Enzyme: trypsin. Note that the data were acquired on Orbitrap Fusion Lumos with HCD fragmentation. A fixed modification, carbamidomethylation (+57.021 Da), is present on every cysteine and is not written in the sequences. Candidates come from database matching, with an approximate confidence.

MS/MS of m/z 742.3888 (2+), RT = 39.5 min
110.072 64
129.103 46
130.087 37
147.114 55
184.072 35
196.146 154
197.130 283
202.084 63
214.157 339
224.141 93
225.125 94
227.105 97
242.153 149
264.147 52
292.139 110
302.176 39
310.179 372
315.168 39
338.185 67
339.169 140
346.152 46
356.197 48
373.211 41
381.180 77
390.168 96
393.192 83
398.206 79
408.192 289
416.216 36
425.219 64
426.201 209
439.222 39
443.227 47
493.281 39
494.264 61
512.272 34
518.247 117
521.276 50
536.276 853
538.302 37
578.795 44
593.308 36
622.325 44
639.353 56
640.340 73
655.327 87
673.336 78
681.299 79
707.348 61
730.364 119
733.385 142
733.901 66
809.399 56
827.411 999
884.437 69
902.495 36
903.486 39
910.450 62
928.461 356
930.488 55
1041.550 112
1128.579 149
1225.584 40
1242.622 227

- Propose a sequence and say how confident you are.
  - QLNSLTPGHPEYK | almost certain, 99%

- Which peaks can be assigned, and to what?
  110.07: H immonium, 129.10: y1-H2O, 130.09: y1-NH3, 147.11: y1, 184.07: internal NS-H2O, 202.08: internal NS, 214.16: a2, 224.14: b2-H2O, 225.13: b2-NH3, 227.11: internal PE, 242.15: b2, 302.18: internal SLT, 310.18: y2, 315.17: internal LNS, 338.19: b3-H2O, 339.17: b3-NH3, 356.20: b3, 390.17: internal PEY, 393.19: internal TPGH, 416.22: internal NSLT, 425.22: b4-H2O, 426.20: b4-NH3, 439.22: y3, 443.23: b4, 512.27: y9-H2O++, 521.28: y9++, 536.28: y4, 538.30: b5-H2O, 578.80: b11-H2O++, 639.35: b6-H2O, 640.34: b6-NH3, 655.33: y5-H2O, 673.34: y5, 730.36: y6, 733.39: p-H2O++, 809.40: y7-H2O, 827.41: y7, 910.45: y8-H2O, 928.46: y8, 930.49: b9-H2O, 1041.55: y9, 1128.58: y10, 1225.58: y11-NH3, 1242.62: y11